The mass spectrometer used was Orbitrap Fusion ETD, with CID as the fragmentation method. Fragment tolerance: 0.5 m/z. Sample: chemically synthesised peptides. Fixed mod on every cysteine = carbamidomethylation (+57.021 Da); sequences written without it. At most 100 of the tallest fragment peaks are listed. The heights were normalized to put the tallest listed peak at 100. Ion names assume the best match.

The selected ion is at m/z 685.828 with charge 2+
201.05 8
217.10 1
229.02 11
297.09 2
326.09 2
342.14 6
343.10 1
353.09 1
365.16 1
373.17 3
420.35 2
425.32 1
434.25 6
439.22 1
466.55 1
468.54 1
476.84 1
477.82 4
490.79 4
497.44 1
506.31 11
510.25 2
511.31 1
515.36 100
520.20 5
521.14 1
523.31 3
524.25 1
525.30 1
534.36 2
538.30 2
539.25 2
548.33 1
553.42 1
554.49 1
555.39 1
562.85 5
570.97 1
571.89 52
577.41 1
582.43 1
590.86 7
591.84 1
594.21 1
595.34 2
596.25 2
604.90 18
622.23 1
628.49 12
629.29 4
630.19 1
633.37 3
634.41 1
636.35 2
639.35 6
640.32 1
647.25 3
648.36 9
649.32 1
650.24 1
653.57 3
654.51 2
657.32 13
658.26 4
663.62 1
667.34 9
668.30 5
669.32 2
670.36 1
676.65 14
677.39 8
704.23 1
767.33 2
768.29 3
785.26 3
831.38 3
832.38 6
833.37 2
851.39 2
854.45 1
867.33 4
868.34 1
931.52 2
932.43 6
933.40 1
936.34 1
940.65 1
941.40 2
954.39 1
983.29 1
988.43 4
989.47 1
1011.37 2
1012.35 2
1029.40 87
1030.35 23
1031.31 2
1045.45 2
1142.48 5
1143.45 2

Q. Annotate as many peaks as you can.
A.
mz,ion
520.20,y5
657.32,y6 +H
785.26,y7 +Q
932.43,y8 +F
1029.40,y9 +P
515.36,y9 2+
1142.48,y10 +L
571.89,y10 2+
628.49,y11 2+ +I
229.02,b2 +DI
342.14,b3 +L
988.43,b8
604.90,b10 2+ +GY
648.36,b11 2+ +S
767.33,y7-H2O
768.29,y7-NH3
1011.37,y9-H2O
506.31,y9-H2O 2+
201.05,a2
676.65,parent-H2O 2+
521.14,y5 isotope
658.26,y6 isotope
933.40,y8 isotope
989.47,b8 isotope
1030.35,y9 isotope
1143.45,y10 isotope

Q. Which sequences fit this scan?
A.
  DILPFQHHGYSG - 99%

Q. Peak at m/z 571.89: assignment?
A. Assignment for m/z 571.89: y10 2+, i.e. the last 10 residues (LPFQHHGYSG), charge 2+.